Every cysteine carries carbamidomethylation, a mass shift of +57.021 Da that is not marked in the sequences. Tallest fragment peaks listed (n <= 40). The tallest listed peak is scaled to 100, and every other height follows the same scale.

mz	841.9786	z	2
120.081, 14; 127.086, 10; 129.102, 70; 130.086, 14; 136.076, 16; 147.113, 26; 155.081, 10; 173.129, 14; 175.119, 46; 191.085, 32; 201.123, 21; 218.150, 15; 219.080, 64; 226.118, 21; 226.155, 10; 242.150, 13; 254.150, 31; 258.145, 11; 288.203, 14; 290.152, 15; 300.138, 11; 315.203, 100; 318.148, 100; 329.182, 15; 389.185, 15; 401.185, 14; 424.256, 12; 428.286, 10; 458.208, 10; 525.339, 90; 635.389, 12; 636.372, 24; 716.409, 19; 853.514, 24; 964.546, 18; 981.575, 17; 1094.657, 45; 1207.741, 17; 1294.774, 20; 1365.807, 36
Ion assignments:
y1 +K	147.11
y2 +A	218.15
y3 +P	315.20
y4 +L	428.29
y5 +P	525.34
y8 +SLQ	853.51
y9 +Q	981.58
y10 +L	1094.66
y11 +I	1207.74
y12 +S	1294.77
y13 +A	1365.81
b2 +M[Oxidation]A	219.08
b3 +V	318.15
b4 +A	389.19
y1-H2O	129.10
y1-NH3	130.09
y2-NH3	201.12
y6-NH3	636.37
y9-NH3	964.55
b2-CH4SO	155.08
b3-CH4SO	254.15
b3-H2O	300.14
b5-H2O	458.21
a2	191.09
a3	290.15
int QP	226.12
int LQ	242.15
int VAS	258.15
int LQS	329.18
Candidates, best first:
- M[Oxidation]AVASILQSLQPLPAK | very strong
PTMs: oxidation on M1
Elemental formula: C75H131N19O22S
Calculated mass: 1681.9437 Da
Precursor error: -0.6 ppm
Intensity explained: 83%
Species: Homo sapiens
Precursor neutral mass: 1681.943 Da
Residues the ladder does not order: M1-A2, S9-Q11

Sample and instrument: Sampled organism(s): Homo sapiens. Experimental condition: clinical group: histologically normal; time: fetal; material: heart; extract: basic reversed-phase peptide fractionation; method: basic reversed-phase fractionation, LTQ Orbitrap Elite; fraction: 01. Protease used: trypsin. The method of fragmentation was HCD.